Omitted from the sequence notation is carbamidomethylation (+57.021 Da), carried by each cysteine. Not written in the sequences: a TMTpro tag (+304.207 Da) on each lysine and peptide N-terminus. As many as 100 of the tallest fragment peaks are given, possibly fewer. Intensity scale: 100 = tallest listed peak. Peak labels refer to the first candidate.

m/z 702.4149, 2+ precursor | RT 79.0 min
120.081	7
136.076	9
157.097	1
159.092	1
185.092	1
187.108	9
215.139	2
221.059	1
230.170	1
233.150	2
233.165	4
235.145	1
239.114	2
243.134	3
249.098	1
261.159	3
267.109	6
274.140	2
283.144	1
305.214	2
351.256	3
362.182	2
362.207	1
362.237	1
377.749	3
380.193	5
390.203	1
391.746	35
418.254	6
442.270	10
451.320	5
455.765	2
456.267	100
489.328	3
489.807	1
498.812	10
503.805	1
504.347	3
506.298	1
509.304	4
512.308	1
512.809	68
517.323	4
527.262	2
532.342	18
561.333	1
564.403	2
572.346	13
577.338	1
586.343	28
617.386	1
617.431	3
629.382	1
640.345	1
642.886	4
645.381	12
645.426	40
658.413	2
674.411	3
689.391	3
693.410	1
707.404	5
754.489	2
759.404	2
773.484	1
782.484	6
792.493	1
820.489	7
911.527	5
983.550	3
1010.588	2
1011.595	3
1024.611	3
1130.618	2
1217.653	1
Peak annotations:
456.27,b5++
512.81,b6++
645.43,b3
391.75,b4++
586.34,b7++
532.34,b2
120.08,immonium F
782.48,b4
267.11,internal-HE
911.53,b5
380.19,internal-IHE
642.89,b8++
233.17,internal-LF-CO
504.35,a2
261.16,internal-LF
1024.61,b6
617.43,a3
243.13,internal-EL
362.18,internal-IHE-H2O
215.14,y2-H2O
754.49,a4
233.15,y2
759.40,y6
527.26,internal-HELF
305.21,tag ion
239.11,internal-HE-CO
693.41,prec-H2O++
249.10,internal-HE-H2O
390.20,internal-ELF
362.21,y3-H2O
503.81,b6-H2O++
577.34,b7-H2O++
Likeliest peptide: NIIHELFLT
Match confidence: 99%
Next best: none close
Mods: only the fixed ones
Chemical formula: C60[13C]7H107N13[15N]2O17
Theoretical neutral mass: 1402.8145 Da
Error: +0.5 ppm
Bond coverage: 7 of 8
Species: Mus musculus
Precursor neutral mass: 1402.815 Da
Termini: one end was not made by the enzyme
Order not fixed by the main ion series: N1-I2

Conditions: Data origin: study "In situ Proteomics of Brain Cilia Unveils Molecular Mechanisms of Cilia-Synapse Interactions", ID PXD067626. Sampled organism(s): Mus musculus. Sample conditions: extract: streptavidin-enriched biotinylated proteins; fraction: fraction 9. Digestion protease: trypsin. Fragmented using HCD.